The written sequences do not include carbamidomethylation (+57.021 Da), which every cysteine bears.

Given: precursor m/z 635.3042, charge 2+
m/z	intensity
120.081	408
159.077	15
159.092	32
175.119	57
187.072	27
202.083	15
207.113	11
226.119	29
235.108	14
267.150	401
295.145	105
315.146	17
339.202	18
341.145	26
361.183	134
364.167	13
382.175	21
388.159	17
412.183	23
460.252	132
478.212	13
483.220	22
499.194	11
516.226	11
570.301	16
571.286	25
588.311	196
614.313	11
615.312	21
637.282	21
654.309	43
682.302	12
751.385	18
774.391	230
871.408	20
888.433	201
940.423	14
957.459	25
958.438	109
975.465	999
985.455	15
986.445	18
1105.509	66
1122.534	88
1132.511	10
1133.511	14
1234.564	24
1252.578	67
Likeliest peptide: FFSNWQVGER
Confidence in the match: 99%
Calculated monoisotopic mass: 1268.5938 Da | Error: +0.0 ppm | Share of listed intensity explained: 90% | Backbone bonds with an ion: 8 of 9 | Species: Trichoplusia ni | Residues whose order the peaks leave open: G8-E9
Peak assignments:
120.081 immonium F
159.077 internal-GE-CO
159.092 immonium W
175.119 y1
187.072 internal-GE
202.083 internal-SN
207.113 internal-FS-CO
235.108 internal-FS
267.150 a2
295.145 b2
315.146 internal-WQ
361.183 y3
364.167 b3-H2O
382.175 b3
388.159 internal-SNW
460.252 y4
478.212 b4-H2O
570.301 y5-H2O
571.286 y5-NH3
588.311 y5
654.309 a5
682.302 b5
774.391 y6
871.408 y7-NH3
888.433 y7
957.459 y8-H2O
958.438 y8-NH3
975.465 y8
1105.509 y9-NH3
1122.534 y9

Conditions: Species in the dataset: Spodoptera frugiperda and Trichoplusia ni. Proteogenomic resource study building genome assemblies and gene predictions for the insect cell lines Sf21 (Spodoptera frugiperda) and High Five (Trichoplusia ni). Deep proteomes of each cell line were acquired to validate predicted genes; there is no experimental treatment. Conditions of this sample: strain: High Five; material: cells; extract: tryptic peptides, high pH reversed-phase prefractionated; method: MaxQuant Andromeda peak list, HCD FTMS. Enzyme: trypsin. The software merged each recognised isotope cluster into one peak at charge 1.